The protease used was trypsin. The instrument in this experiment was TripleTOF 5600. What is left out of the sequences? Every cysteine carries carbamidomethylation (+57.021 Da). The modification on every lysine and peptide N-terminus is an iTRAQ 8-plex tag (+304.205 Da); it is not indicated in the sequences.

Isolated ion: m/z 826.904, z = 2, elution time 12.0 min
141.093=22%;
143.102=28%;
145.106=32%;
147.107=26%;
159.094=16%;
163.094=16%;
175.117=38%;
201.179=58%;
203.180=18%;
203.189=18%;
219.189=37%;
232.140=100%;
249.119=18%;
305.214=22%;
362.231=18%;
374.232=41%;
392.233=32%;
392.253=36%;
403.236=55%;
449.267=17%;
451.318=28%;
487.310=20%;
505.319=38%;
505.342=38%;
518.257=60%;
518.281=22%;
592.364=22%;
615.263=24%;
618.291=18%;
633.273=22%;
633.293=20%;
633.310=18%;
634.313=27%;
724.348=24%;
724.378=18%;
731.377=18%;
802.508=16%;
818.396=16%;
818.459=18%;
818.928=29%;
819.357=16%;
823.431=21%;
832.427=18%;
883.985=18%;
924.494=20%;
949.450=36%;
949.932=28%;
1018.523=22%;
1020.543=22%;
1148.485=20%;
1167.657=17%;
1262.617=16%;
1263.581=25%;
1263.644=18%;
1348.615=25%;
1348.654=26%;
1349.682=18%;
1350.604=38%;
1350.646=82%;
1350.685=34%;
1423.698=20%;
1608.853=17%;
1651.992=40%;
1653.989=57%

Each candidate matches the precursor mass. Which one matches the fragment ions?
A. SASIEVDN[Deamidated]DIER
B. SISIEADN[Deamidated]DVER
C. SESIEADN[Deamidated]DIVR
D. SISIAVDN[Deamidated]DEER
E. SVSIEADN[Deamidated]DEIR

B: SISIEADN[Deamidated]DVER. For the b and y ions, the match counts are 2 for A, 9 for B, 1 for C, 4 for D and 1 for E.

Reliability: 0.99
Fragment ions: [(175.117, "y1"), (403.236, "y3"), (518.257, "y4"), (633.293, "y5"), (819.357, "y7"), (1148.485, "y10"), (392.253, "b1"), (592.364, "b3"), (1020.543, "b7"), (1349.682, "b10"), (615.263, "y5-H2O"), (487.310, "b2-H2O"), (818.396, "p-NH3++"), (305.214, "tag ion")]